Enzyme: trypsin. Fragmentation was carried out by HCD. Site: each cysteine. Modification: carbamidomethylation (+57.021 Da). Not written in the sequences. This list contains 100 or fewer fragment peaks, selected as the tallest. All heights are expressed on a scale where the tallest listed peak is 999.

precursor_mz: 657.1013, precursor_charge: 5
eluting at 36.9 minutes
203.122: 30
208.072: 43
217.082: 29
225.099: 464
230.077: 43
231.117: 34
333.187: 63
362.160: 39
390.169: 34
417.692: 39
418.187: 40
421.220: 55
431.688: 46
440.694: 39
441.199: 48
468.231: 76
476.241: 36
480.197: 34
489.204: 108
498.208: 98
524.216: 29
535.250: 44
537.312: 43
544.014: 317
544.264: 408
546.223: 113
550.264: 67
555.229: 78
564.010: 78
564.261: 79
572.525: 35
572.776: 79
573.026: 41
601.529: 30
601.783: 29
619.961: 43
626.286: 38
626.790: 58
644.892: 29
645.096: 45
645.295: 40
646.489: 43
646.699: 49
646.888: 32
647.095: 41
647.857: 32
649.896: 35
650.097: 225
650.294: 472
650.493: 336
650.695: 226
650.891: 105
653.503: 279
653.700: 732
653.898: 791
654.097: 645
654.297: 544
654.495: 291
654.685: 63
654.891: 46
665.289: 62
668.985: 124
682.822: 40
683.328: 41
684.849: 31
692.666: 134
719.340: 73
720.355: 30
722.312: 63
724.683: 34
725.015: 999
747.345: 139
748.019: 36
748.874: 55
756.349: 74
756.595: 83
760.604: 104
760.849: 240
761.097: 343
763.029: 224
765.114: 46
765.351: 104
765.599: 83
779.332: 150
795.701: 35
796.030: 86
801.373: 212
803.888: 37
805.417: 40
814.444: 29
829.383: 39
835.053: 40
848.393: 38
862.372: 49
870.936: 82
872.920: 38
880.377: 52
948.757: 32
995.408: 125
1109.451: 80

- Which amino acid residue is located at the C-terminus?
  Arginine (R)

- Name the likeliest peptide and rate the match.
  SHPVEDGGTDNPAFNHIELNSDQSGKSN[Deamidated]GTR
Posterior probability: 99%

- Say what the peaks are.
  725.02: y20 3+ | 653.90: precursor-NH3 5+ isotope | 653.70: precursor-NH3 5+ | 654.10: precursor-NH3 5+ 2nd isotope | 654.30: precursor-NH3 5+ 3rd isotope | 225.10: b2 | 653.50: precursor-H2O 5+ | 763.03: y21 3+ | 801.37: y22 3+ | 779.33: b8 | 747.35: y14 2+ | 692.67: y19 3+ | 995.41: b10 | 668.99: y18 3+ | 546.22: b11-H2O 2+ | 489.20: b10-H2O 2+ | 498.21: b10 2+ | 1109.45: b11 | 555.23: b11 2+ | 468.23: y9 2+ | 550.26: b5 | 722.31: b7 | 333.19: y3 | 665.29: b6 | 626.79: y12 2+ isotope | 421.22: b4 | 880.38: b9 | 862.37: b9-H2O | 441.20: internal-PVED | 431.69: b9-H2O 2+ | 535.25: y5 | 230.08: internal-DGG | 619.96: y17 3+ | 683.33: y13 2+ isotope | 835.05: y23 3+ | 682.82: y13 2+ | 440.69: b9 2+ | 626.29: y12 2+ | 803.89: y15 2+ | 390.17: b8 2+